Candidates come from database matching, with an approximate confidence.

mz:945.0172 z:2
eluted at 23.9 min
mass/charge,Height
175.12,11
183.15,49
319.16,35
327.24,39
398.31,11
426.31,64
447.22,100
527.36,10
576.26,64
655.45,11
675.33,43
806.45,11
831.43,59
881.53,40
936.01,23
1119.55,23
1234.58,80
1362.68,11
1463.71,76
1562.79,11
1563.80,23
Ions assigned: 319.16 y3, 447.22 y5, 576.26 y6, 675.33 y7, 1119.55 y11, 1234.58 y12, 1463.71 y14, 1562.79 y15, 831.43 y16²⁺, 327.24 b3, 426.31 b4, 527.36 b5, 655.45 b6, 398.31 a4, 936.01 prec-H2O²⁺
Peptide candidates:
#1 KVVVTKDETTLVEGAGDK [99%]
PTMs: none; Calculated monoisotopic mass: 1888.0153 Da; Mass error: +2.4 ppm; Intensity explained: 82%; Cleavages seen: 10 of 17; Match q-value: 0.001; Order not fixed by the main ion series: K1-V2, E8-L11, G14-A15, G16-K18

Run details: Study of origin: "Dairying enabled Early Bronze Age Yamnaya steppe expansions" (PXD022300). Experimental condition: organism: Homo sapiens; material: dental calculus (ancient). Protein digestion was performed with trypsin. MS/MS acquired on Q Exactive HF.